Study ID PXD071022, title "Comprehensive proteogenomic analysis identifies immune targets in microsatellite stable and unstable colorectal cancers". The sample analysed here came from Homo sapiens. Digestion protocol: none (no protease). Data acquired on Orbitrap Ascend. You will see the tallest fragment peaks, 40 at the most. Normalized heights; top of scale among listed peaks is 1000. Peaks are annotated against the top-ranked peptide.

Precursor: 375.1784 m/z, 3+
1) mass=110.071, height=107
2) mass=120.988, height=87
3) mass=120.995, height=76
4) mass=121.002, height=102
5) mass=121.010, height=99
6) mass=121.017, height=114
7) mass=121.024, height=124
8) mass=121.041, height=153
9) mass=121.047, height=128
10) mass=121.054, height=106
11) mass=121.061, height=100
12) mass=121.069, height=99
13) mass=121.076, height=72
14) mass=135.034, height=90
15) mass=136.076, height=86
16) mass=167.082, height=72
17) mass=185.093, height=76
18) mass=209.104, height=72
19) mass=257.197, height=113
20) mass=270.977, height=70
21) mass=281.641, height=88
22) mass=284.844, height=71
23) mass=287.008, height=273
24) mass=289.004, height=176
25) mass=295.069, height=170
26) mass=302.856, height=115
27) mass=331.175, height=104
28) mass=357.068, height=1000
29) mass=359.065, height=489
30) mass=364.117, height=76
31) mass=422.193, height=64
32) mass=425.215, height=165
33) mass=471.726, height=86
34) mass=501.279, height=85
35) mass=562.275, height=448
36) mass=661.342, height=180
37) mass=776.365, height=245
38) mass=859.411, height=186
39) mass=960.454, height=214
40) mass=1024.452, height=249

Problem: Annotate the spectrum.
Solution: Imm-H at 110.071, Imm-Y at 136.076, y4++ at 281.641, y5++ at 331.175, internal TM[Oxidation]D at 364.117, y3 at 425.215, b8++ at 471.726, y4 at 562.275, y5 at 661.342, y6 at 776.365, y7-CH4SO at 859.411, y8-CH4SO at 960.454, y8 at 1024.452

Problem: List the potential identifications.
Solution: VTM[Oxidation]DVHSRY (99%)